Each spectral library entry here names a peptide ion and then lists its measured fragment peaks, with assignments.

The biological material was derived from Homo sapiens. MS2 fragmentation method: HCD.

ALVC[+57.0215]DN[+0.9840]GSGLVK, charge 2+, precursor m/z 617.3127
(117.103 : 119)
(129.103 : 48) (y(1)-18)
(130.087 : 55) (y(1)-17)
(133.044 : 127) (imm C(cam))
(143.119 : 31)
(147.114 : 125) (y(1))
(157.134 : 907) (a(2))
(175.120 : 13)
(179.049 : 15)
(185.057 : 30)
(185.130 : 1000) (b(2))
(185.166 : 90) (LV-28 internal)
(213.161 : 33) (LV internal)
(215.140 : 11)
(228.172 : 18) (y(2)-18)
(230.061 : 24)
(232.113 : 66) (VC[+57.0215]-28 internal)
(239.177 : 60)
(243.081 : 55)
(246.183 : 135) (y(2))
(248.071 : 18) (C[+57.0215]D-28 internal)
(258.146 : 29) (SGL internal)
(259.040 : 12)
(260.108 : 119) (VC[+57.0215] internal)
(276.066 : 118) (C[+57.0215]D internal)
(284.126 : 21)
(284.199 : 102) (b(3))
(287.173 : 17)
(288.205 : 50)
(301.225 : 13)
(315.168 : 22) (GSGL internal)
(317.111 : 16) (N[+0.9840]GSG internal)
(345.162 : 15)
(357.216 : 13) (SGLV internal)
(359.267 : 36) (y(3))
(375.135 : 42) (VC[+57.0215]D internal)
(384.190 : 22)
(386.241 : 18)
(391.094 : 22) (C[+57.0215]DN[+0.9840] internal)
(396.117 : 13)
(402.201 : 45)
(412.185 : 32)
(414.128 : 20)
(414.237 : 18)
(416.289 : 92) (y(4))
(430.196 : 87)
(432.139 : 15)
(448.116 : 26) (C[+57.0215]DN[+0.9840]G internal)
(466.714 : 46) (y(9)-18(2+))
(475.719 : 156) (y(9)(2+))
(499.217 : 15)
(501.269 : 24)
(503.322 : 95) (y(5))
(509.203 : 13)
(511.254 : 17)
(517.137 : 10)
(517.228 : 45)
(525.253 : 13) (y(10)(2+))
(527.213 : 42)
(529.265 : 40)
(535.149 : 16)
(545.223 : 58)
(557.133 : 15)
(560.344 : 367) (y(6))
(574.160 : 22)
(592.171 : 33)
(626.283 : 16)
(629.366 : 47)
(644.294 : 36)
(657.361 : 29) (y(7)-18)
(658.340 : 15) (y(7)-17)
(659.250 : 27)
(669.235 : 15)
(673.227 : 10)
(675.372 : 468) (y(7))
(677.261 : 79)
(687.245 : 42)
(691.241 : 12)
(705.256 : 77)
(755.356 : 13)
(758.319 : 17)
(772.390 : 34) (y(8)-18)
(776.331 : 36)
(786.315 : 35)
(790.400 : 482) (y(8))
(804.325 : 61)
(932.422 : 53) (y(9)-18)
(933.409 : 47) (y(9)-17)
(945.448 : 29)
(950.431 : 625) (y(9))
(1031.489 : 14) (y(10)-18)
(1049.500 : 205) (y(10))
Reliability: 99%

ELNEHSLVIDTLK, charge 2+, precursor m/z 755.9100
(120.081 : 492)
(129.103 : 799) (y(1)-18)
(130.087 : 584) (y(1)-17)
(136.076 : 324)
(140.082 : 237)
(143.118 : 233)
(147.113 : 1000) (y(1))
(171.113 : 176)
(175.120 : 272)
(177.103 : 132)
(187.144 : 231)
(197.129 : 284)
(201.124 : 181) (SL internal)
(205.097 : 154)
(211.145 : 128)
(215.139 : 722) (a(2))
(216.098 : 184) (NE-28 internal)
(225.124 : 188) (b(2)-18)
(226.082 : 166) (NE-18 internal)
(228.135 : 125) (LN internal)
(229.118 : 147) (ID internal)
(237.124 : 292)
(243.134 : 177) (b(2))
(244.093 : 232) (NE internal)
(244.166 : 286)
(248.107 : 319)
(260.197 : 407) (y(2))
(267.109 : 165) (EH internal)
(284.172 : 172)
(299.173 : 145)
(308.106 : 132)
(325.187 : 160)
(331.169 : 247)
(339.167 : 405) (b(3)-18)
(357.179 : 171) (b(3))
(361.246 : 622) (y(3))
(398.241 : 144)
(401.710 : 148)
(405.235 : 454)
(476.272 : 396) (y(4))
(493.205 : 204)
(513.306 : 258) (y(9)(2+))
(568.347 : 389)
(577.271 : 129)
(577.826 : 125) (y(10)(2+))
(589.358 : 415) (y(5))
(595.282 : 242) (a(5))
(605.270 : 240) (b(5)-18)
(608.142 : 179)
(623.280 : 262) (b(5))
(626.330 : 130) (y(11)-17(2+))
(634.847 : 303) (y(11)(2+))
(639.387 : 219)
(688.434 : 250) (y(6))
(689.320 : 138)
(692.285 : 203)
(706.306 : 141)
(710.310 : 258) (b(6))
(715.314 : 295)
(716.406 : 874)
(723.230 : 504)
(738.401 : 228)
(746.906 : 674) (prec-18(2+))
(747.406 : 835) (prec-17(2+))
(801.512 : 271) (y(7))
(802.394 : 147)
(805.386 : 344) (b(7)-18)
(820.440 : 253)
(823.400 : 313) (b(7))
(869.483 : 178)
(888.542 : 721) (y(8))
(892.498 : 184)
(892.979 : 130)
(904.453 : 370) (b(8)-18)
(914.481 : 207)
(919.504 : 158)
(922.464 : 500) (b(8))
(990.542 : 185)
(999.572 : 134)
(1001.464 : 241)
(1017.571 : 151)
(1025.603 : 531) (y(9))
(1027.563 : 569)
(1028.579 : 156)
(1035.560 : 180) (b(9))
(1036.541 : 195)
(1119.588 : 128)
(1120.578 : 163)
(1132.561 : 130) (b(10)-18)
(1133.564 : 136) (b(10)-17)
(1147.480 : 169)
(1148.520 : 212)
(1150.567 : 257) (b(10))
(1154.641 : 220) (y(10))
(1233.617 : 255) (b(11)-18)
(1251.628 : 146) (b(11))
(1261.633 : 124)
(1268.703 : 142) (y(11))
(1291.765 : 159)
(1373.614 : 209)
Reliability: 99%

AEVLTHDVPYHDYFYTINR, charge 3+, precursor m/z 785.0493
(110.072 : 522) (imm H)
(136.076 : 45) (imm Y)
(155.082 : 90)
(173.093 : 311) (a(2))
(175.120 : 162) (y(1))
(185.165 : 96) (VL-28 internal)
(195.088 : 30)
(201.088 : 1000) (b(2))
(213.161 : 29) (VL internal)
(215.140 : 49) (LT internal)
(239.115 : 102) (TH internal)
(253.094 : 388) (HD internal)
(255.136 : 41)
(272.135 : 32) (y(2)-17)
(272.161 : 78) (a(3))
(273.138 : 35)
(278.151 : 30)
(282.147 : 28) (b(3)-18)
(285.136 : 41)
(289.163 : 122) (y(2))
(294.951 : 32)
(300.125 : 37)
(300.157 : 947) (b(3))
(314.174 : 43)
(314.209 : 87) (VLT internal)
(334.152 : 100)
(336.131 : 31) (THD-18 internal)
(352.162 : 131) (HDV internal)
(352.201 : 29) (LTH internal)
(354.143 : 241) (THD internal)
(368.221 : 40)
(370.191 : 34)
(380.159 : 44)
(383.193 : 38)
(385.247 : 80) (a(4))
(395.048 : 95)
(398.186 : 36) (PYH internal)
(401.207 : 35)
(402.247 : 88) (y(3))
(413.240 : 109) (b(4))
(416.159 : 30) (YHD internal)
(453.213 : 226) (THDV internal)
(467.227 : 38) (LTHD internal)
(486.289 : 36)
(496.278 : 112) (b(5)-18)
(503.297 : 458) (y(4))
(513.210 : 292) (PYHD internal)
(514.289 : 162) (b(5))
(566.296 : 226)
(612.280 : 85)
(614.793 : 134) (y(9)(2+))
(615.293 : 174) (y(9)(2+) iso1)
(623.350 : 43)
(631.812 : 124) (b(11)(2+))
(633.335 : 98) (b(6)-18)
(647.980 : 36)
(651.342 : 94) (b(6))
(661.342 : 67)
(665.362 : 90)
(666.361 : 899) (y(5))
(671.319 : 78)
(685.335 : 34) (y(16)(3+))
(689.330 : 319) (b(12)(2+))
(696.329 : 32) (y(10)(2+))
(718.355 : 101) (y(17)(3+))
(744.856 : 232) (y(11)(2+))
(745.356 : 291) (y(11)(2+) iso1)
(748.364 : 39) (b(7)-18)
(756.850 : 31)
(766.377 : 643) (b(7))
(770.864 : 139) (b(13)(2+))
(771.363 : 157) (b(13)(2+) iso1)
(771.854 : 78)
(779.715 : 45)
(794.391 : 239) (y(12)(2+))
(806.374 : 47)
(813.430 : 841) (y(6))
(837.453 : 90) (a(8))
(839.389 : 31)
(844.894 : 45)
(851.899 : 122) (y(13)(2+))
(865.445 : 929) (b(8))
(920.430 : 251) (y(14)(2+))
(925.926 : 32) (b(15)(2+))
(970.957 : 236) (y(15)(2+))
(971.457 : 408) (y(15)(2+) iso1)
(976.495 : 834) (y(7))
(986.468 : 39)
(1027.497 : 108) (y(16)(2+))
(1028.487 : 96)
(1077.039 : 40) (y(17)(2+))
(1077.531 : 122)
(1078.500 : 39)
(1091.299 : 43)
(1091.523 : 984) (y(8))
(1125.570 : 469) (b(10))
(1228.564 : 128)
(1229.594 : 46)
(1230.573 : 42)
(1488.703 : 366) (y(11))
Reliability: 99%